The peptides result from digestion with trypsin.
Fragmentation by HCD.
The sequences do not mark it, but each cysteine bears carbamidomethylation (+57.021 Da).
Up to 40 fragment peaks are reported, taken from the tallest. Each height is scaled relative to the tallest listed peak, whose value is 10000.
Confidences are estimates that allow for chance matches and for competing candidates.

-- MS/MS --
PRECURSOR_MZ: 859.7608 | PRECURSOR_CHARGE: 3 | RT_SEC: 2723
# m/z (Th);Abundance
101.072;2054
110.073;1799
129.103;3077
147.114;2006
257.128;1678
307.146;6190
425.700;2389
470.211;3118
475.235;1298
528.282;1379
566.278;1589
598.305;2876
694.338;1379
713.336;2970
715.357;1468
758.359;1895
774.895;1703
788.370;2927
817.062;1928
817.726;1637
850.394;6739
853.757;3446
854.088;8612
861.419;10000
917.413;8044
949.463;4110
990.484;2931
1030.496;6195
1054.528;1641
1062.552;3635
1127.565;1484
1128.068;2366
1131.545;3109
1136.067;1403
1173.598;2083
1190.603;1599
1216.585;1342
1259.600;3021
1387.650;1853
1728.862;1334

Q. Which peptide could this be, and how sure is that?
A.
  LREEMEEITQQQLVHDKYCK (0.99)

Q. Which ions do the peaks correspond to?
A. imm. Q (101.072), imm. H (110.073), y1-H2O+ (129.103), y1+ (147.114), internal QQ (257.128), y2+ (307.146), y6++ (425.700), y3+ (470.211), y7++ (475.235), b4+ (528.282), b9++ (566.278), y4+ (598.305), b11++ (694.338), y5+ (713.336), y11-NH3++ (715.357), b12++ (758.359), b6+ (788.370), y6+ (850.394), precursor-H2O+++ (853.757), precursor-NH3+++ (854.088), b7+ (917.413), y7+ (949.463), b16++ (990.484), b8+ (1030.496), b17++ (1054.528), y8+ (1062.552), b18-NH3++ (1127.565), b18-NH3++ M+1 (1128.068), b9+ (1131.545), b18++ (1136.067), y9-NH3+ (1173.598), y9+ (1190.603), b10+ (1259.600), b11+ (1387.650)

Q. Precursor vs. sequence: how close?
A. That is an error of +9.4 ppm, since the calculated m/z is 859.7527.

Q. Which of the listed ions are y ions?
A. y1, y2, y3, y4, y5, y6, y7, y8 and y9.

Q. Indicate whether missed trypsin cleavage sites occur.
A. 2 missed, following R2 and K17.

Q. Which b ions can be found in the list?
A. b4, b6, b7, b8, b9, b10, b11, b12, b16, b17 and b18.